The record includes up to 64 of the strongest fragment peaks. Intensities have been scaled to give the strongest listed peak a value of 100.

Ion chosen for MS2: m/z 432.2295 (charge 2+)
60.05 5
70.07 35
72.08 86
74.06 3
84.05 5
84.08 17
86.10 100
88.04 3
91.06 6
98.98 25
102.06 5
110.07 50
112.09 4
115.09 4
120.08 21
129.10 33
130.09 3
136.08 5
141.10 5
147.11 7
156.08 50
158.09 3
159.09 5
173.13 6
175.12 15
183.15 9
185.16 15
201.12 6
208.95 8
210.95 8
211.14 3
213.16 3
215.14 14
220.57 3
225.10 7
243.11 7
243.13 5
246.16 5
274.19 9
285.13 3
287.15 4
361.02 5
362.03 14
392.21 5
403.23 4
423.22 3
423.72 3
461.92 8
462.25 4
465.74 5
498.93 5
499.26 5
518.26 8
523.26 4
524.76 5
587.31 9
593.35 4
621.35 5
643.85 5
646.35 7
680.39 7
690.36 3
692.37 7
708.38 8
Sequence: FRGIFSH [likely, 70%]
Fragment annotation:
imm S 60.05
imm L/I 86.10
imm H 110.07
imm R-NH3 112.09
imm F 120.08
y1+ 156.08
y2-H2O+ 225.10
y2+ 243.11
y4-H2O++ 243.13
b2-NH3+ 287.15
parent-H2O++ 423.22
parent-NH3++ 423.72
a5+ 593.35
b5+ 621.35
a6+ 680.39
b6+ 708.38

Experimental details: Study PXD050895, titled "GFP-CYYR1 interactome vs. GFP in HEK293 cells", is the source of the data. Sample from Homo sapiens. Experimental condition: strain: HEK293; material: cell lysate; extract: GFP-Trap affinity pull-down. The enzyme used for digestion was trypsin. Peptides were fragmented with HCD and the spectra were recorded on Q Exactive HF-X.